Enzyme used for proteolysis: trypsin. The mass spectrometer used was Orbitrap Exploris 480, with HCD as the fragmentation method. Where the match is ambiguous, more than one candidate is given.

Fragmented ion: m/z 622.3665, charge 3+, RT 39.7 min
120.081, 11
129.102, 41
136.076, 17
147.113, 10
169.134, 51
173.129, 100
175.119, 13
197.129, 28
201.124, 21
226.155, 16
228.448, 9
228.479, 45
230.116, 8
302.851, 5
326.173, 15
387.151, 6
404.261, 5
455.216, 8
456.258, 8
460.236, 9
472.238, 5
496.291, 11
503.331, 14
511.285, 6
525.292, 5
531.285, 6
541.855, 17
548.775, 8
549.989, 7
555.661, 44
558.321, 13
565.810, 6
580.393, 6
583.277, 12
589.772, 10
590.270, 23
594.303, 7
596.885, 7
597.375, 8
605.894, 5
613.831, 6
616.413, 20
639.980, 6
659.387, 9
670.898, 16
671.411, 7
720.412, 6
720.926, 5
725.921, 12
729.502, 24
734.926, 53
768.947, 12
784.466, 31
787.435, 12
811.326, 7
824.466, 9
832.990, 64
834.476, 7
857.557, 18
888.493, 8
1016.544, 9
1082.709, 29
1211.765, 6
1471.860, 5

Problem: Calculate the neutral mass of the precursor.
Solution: The expression (m/z − 1.00728) × 3 evaluates to 1864.078 Da.

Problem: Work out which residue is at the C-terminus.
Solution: K, lysine.

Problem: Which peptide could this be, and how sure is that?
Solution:
* SLPVEEQPKQIIVTRK: 99%

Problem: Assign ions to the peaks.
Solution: 129.102 -> y1-H2O, 147.113 -> y1, 169.134 -> internal PV-CO, 173.129 -> a2, 197.129 -> internal PV, 201.124 -> b2, 226.155 -> internal PK, 326.173 -> internal PVE, 387.151 -> internal EEQ, 404.261 -> y3, 455.216 -> internal PVEE, 503.331 -> y4, 541.855 -> y9^2, 555.661 -> y14^3, 583.277 -> internal PVEEQ, 596.885 -> y10-H2O^2, 597.375 -> y10-NH3^2, 605.894 -> y10^2, 616.413 -> y5, 725.921 -> y12-H2O^2, 729.502 -> y6, 734.926 -> y12^2, 784.466 -> y13^2, 824.466 -> y14-NH3^2, 832.990 -> y14^2, 857.557 -> y7, 1082.709 -> y9